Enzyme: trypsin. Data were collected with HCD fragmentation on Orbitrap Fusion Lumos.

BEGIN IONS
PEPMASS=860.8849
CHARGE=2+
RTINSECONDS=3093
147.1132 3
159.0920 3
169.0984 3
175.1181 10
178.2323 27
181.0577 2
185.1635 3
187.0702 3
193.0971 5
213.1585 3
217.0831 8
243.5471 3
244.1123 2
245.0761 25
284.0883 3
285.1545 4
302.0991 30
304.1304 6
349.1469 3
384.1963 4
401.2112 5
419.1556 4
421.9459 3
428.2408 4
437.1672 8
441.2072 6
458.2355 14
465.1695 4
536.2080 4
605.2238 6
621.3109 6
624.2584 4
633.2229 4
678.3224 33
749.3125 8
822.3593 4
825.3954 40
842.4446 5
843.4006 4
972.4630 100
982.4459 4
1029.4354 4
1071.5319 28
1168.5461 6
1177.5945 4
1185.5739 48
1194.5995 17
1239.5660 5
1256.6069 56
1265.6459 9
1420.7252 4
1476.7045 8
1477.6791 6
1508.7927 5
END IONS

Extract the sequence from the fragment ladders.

The precursor sits at m/z 860.8849 with charge 2+, so the neutral mass is 1719.755 Da.

Here is the y series, read from the C-terminus and starting from water plus a proton (19.018):
y1 175.1181: +156.1003 = R
y3 401.2112: +226.0931 = a mass that would fit E + P
y4 458.2355: +57.0243 = G
y5 621.3109: +163.0754 = Y
y6 678.3224: +57.0115 = G
y7 825.3954: +147.0730 = F
y8 972.4630: +147.0676 = F
y9 1071.5319: +99.0689 = V
y10 1185.5739: +114.0420 = N
y11 1256.6069: +71.0330 = A
y13 1476.7045: +220.0976 = a mass that would fit G + Y
Interval from the last y ion to the full peptide (MH+): 244.06 = a mass that would fit D + E

The b-ion series, read from the N-terminus, with a start of 1.007 (one proton):
b2 245.0761: +244.0688 = a mass that would fit D + E, or M(+15.99) + P
b3 302.0991: +57.0230 = G
b4 465.1695: +163.0704 = Y
b5 536.2080: +71.0385 = A
b7 749.3125: +213.1045 = a mass that would fit G + R, or N + V

From these steps alone: [gap 244.0688]GYANVFFGYG[gap 226.0931]R.

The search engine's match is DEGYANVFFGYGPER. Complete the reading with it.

DE weighs 244.070, for the gap of 244.0688.
PE weighs 226.095, for the gap of 226.0931.
Total: 1719.753 Da calculated, 1719.755 Da from the precursor.

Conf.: 99%
Fragment ions:
972.4630  y8
1256.6069  y11
1185.5739  y10
825.3954  y7
678.3224  y6
302.0991  b3
1071.5319  y9
245.0761  b2
458.2355  y4
175.1181  y1
1476.7045  y13
749.3125  b7
217.0831  a2
437.1672  a4
621.3109  y5
441.2072  y4-NH3
1168.5461  y10-NH3
401.2112  y3
1239.5660  y11-NH3
465.1695  b4
536.2080  b5
285.1545  ANV internal
633.2229  b6-NH3
187.0702  EG internal
284.0883  b3-H2O